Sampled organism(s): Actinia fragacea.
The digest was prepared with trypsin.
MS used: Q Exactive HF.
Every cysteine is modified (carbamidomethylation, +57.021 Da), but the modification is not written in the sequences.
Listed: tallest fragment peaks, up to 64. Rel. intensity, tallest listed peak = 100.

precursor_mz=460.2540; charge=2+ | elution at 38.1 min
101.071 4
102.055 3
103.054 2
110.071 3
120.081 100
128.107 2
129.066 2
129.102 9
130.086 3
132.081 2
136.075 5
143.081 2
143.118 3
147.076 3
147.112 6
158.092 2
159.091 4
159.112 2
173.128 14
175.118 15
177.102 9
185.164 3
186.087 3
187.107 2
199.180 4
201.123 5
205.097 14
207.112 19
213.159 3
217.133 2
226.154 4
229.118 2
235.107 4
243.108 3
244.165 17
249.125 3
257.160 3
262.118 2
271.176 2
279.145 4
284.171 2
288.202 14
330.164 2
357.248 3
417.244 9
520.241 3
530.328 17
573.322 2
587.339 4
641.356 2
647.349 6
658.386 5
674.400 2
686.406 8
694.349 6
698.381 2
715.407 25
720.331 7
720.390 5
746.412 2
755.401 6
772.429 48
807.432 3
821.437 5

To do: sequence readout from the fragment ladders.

In neutral form, the 2+ precursor at m/z 460.2540 has a mass of 918.493 Da.

y ions, from the C-terminus, starting at water plus a proton (19.018):
y1 175.118: +156.100 = R
y2 288.202: +113.084 = L/I
y3 417.244: +129.042 = E
y4 530.328: +113.084 = L/I
y5 658.386: +128.058 = Q
y6 715.407: +57.021 = G
y7 772.429: +57.022 = G
Taking the last y ion from MH+ leaves 147.07 = F

With a proton (1.007) as the starting point, the b ladder from the N-terminus reads:
b2 205.097: +204.090 = a gap (could be F + G, in either order)
b3 262.118: +57.021 = G

The peptide matched here is FGGQLELR; its mass is calculated as 918.492 Da. The masses do not tell L from I, so that choice is not read from the ladders.

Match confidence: confident
Assignments: 175.118 (y1); 288.202 (y2); 417.244 (y3); 530.328 (y4); 658.386 (y5); 715.407 (y6); 772.429 (y7); 205.097 (b2); 262.118 (b3); 158.092 (y1-NH3); 271.176 (y2-NH3); 641.356 (y5-NH3); 698.381 (y6-NH3); 755.401 (y7-NH3); 177.102 (a2); 186.087 (GQ internal); 243.108 (GGQ internal); 101.071 (imm. Q); 102.055 (imm. E); 120.081 (imm. F)